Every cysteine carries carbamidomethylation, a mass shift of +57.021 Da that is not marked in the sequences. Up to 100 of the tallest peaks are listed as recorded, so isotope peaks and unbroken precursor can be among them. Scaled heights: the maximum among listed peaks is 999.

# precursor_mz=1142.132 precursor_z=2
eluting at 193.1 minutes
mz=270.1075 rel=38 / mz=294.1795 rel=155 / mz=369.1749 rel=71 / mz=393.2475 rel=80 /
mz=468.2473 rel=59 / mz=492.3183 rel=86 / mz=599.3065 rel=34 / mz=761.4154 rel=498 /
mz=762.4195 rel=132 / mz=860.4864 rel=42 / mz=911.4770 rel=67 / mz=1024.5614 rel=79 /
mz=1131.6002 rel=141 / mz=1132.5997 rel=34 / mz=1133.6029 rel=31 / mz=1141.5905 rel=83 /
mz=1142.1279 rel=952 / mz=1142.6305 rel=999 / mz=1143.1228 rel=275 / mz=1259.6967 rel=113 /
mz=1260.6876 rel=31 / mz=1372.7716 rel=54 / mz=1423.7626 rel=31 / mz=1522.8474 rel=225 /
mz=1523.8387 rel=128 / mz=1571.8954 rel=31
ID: ILEQDLAQLKGDVVPGDVVFK [0.99]
Chemical formula: C104H171N25O32
Intensity explained: 96%
Bond coverage: 10 of 20
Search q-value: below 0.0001
Protein match: Alanine--tRNA ligase (alaS, Q88EI8)
Organism: Pseudomonas putida
Order taken from the database: I1-D5, A7-Q8, G11-V13, P15-D17, F20-K21
Peaks accounted for: 270.1075: int. PGD, 294.1795: y2, 369.1749: int. VPGD, 393.2475: y3, 492.3183: y4, 599.3065: b5, 761.4154: y7, 762.4195: y7 iso1, 860.4864: y8, 911.4770: b8, 1024.5614: b9, 1131.6002: y11, 1132.5997: y11 iso1, 1133.6029: y11 iso2, 1142.1279: p²⁺, 1142.6305: p²⁺ iso1, 1143.1228: p²⁺ iso2, 1259.6967: y12, 1372.7716: y13, 1423.7626: b13, 1522.8474: b14, 1523.8387: b14 iso1, 1571.8954: y15

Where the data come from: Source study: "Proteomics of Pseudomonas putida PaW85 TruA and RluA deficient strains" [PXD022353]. Sample source (organism): Pseudomonas putida KT2440. Digest: trypsin. The instrument was LTQ Orbitrap XL.